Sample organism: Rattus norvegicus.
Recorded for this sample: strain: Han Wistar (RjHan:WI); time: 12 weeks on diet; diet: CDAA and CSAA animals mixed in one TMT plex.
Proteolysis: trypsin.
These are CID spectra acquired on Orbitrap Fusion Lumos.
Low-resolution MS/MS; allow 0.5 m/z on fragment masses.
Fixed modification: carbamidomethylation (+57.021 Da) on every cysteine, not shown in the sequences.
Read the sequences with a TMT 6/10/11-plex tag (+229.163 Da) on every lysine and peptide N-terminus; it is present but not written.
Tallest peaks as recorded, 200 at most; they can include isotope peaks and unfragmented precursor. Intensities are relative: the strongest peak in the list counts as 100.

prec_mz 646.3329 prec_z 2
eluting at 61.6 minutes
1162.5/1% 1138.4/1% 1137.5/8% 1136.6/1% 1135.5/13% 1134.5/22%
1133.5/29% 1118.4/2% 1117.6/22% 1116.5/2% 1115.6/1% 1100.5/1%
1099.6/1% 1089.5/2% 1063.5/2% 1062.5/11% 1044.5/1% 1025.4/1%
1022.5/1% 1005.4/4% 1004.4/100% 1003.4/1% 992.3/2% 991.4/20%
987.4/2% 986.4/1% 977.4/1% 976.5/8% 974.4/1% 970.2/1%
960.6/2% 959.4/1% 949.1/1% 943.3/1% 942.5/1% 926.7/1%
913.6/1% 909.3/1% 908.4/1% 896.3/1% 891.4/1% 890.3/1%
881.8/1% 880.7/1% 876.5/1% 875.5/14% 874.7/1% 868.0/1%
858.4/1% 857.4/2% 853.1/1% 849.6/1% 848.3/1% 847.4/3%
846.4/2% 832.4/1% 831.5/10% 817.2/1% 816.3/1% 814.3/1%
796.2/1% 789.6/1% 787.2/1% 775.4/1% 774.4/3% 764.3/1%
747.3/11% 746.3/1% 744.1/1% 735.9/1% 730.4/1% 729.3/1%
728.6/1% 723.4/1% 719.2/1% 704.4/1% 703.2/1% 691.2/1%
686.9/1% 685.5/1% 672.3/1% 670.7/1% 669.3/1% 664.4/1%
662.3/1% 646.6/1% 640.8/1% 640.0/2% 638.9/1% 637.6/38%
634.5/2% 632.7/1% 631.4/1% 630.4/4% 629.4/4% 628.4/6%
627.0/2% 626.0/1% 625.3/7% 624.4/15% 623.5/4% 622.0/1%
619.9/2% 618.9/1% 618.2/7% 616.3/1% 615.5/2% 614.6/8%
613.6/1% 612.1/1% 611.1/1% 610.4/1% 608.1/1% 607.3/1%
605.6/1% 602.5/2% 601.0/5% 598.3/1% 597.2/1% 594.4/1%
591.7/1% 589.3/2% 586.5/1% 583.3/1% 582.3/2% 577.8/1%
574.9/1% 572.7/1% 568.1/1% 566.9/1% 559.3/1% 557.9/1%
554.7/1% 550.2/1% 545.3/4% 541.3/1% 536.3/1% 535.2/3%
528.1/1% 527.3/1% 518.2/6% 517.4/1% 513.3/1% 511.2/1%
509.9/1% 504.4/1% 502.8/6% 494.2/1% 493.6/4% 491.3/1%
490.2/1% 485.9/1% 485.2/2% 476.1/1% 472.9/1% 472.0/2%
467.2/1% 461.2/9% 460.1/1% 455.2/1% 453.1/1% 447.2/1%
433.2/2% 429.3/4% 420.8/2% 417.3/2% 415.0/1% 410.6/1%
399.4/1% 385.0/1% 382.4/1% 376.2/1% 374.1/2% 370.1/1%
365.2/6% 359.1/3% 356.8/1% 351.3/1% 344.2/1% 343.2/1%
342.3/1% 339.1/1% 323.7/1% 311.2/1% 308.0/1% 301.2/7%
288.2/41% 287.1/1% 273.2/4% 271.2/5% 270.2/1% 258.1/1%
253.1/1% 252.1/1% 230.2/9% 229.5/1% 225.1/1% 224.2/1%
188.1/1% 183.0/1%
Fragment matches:
288.2: y_2 +IR
417.3: y_3 +E
545.3: y_4 +Q
774.4: y_6 +QT
831.5: y_7 +G
991.4: y_8 +C
301.2: b_1 +A
461.2: b_2 +C
518.2: b_3 +G
747.3: b_5 +QT
875.5: b_6 +Q
1004.4: b_7 +E
1117.6: b_8 +I
271.2: y_2-NH3
987.4: b_7-NH3
273.2: a_1
618.2: a_4
847.4: a_6
976.5: a_7
1089.5: a_8
637.6: precursor-H2O^2
775.4: y_6 isotope
832.4: y_7 isotope
876.5: b_6 isotope
992.3: y_8 isotope
1005.4: b_7 isotope
1118.4: b_8 isotope
Top candidate: ACGQTQEIR
Assignment confidence: very high
Calculated monoisotopic mass: 1290.6553 Da
Intensity explained: 52%
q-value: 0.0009
Neutral mass: 1290.651 Da